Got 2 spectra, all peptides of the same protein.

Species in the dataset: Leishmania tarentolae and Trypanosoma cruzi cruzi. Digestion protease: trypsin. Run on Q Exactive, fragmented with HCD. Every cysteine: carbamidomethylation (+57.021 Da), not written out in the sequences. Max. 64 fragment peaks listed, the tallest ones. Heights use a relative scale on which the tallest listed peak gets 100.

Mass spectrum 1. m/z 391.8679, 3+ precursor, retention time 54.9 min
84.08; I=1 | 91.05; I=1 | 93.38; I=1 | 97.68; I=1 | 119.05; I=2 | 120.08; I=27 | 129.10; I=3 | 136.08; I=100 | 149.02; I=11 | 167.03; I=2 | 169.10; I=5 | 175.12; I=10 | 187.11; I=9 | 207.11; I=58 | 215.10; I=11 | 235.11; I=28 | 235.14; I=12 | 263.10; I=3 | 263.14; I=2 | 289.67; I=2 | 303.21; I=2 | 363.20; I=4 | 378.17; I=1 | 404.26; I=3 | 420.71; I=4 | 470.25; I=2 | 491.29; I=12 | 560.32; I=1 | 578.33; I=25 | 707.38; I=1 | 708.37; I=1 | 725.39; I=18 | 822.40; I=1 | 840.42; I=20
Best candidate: AYVDFSSTKR
Confidence: confident, 99%
Ion assignments: 175.12 y1; 303.21 y2; 404.26 y3; 491.29 y4; 578.33 y5; 289.67 y5(2+); 725.39 y6; 363.20 y6(2+); 840.42 y7; 420.71 y7(2+); 470.25 y8(2+); 235.11 b2; 560.32 y5-18; 707.38 y6-18; 708.37 y6-17; 822.40 y7-18; 207.11 a2; 187.11 int(VD-28); 215.10 int(VD); 235.14 int(YV-28); 263.10 int(DF); 263.14 int(YV); 378.17 int(YVD); 84.08 immonium K-17; 120.08 immonium F; 136.08 immonium Y

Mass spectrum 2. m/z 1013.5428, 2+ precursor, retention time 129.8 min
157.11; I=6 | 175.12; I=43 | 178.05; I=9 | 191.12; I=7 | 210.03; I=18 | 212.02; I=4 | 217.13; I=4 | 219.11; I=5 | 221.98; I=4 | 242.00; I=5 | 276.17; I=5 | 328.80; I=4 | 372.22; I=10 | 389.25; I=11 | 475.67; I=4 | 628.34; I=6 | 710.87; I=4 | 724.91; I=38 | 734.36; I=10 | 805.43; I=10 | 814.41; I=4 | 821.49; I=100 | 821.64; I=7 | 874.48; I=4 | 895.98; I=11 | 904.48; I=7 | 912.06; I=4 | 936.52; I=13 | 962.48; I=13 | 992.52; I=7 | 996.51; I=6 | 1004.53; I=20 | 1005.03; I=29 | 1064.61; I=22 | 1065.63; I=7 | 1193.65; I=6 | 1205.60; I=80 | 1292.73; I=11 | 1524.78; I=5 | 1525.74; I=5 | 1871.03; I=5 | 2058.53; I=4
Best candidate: FAPFDRVEKDGVYILTR
Confidence: confident, 99%
Ion assignments: 175.12 y1; 276.17 y2; 389.25 y3; 821.49 y7; 936.52 y8; 1064.61 y9; 1193.65 y10; 1292.73 y11; 724.91 y12(2+); 904.48 y15(2+); 219.11 b2; 734.36 b6; 962.48 b8; 1205.60 b10; 157.11 y1-18; 372.22 y3-17; 895.98 y15-17(2+); 191.12 a2; 1004.53 precursor-18(2+); 1005.03 precursor-17(2+)

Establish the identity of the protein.
Uncharacterized protein (LtaPh_2830000, A0A640KL84, Leishmania tarentolae).

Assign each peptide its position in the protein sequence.
AYVDFSSTKR (67-76), FAPFDRVEKDGVYILTR (84-100).

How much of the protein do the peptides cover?
The coverage comes to 27 of 169 residues, or 16%.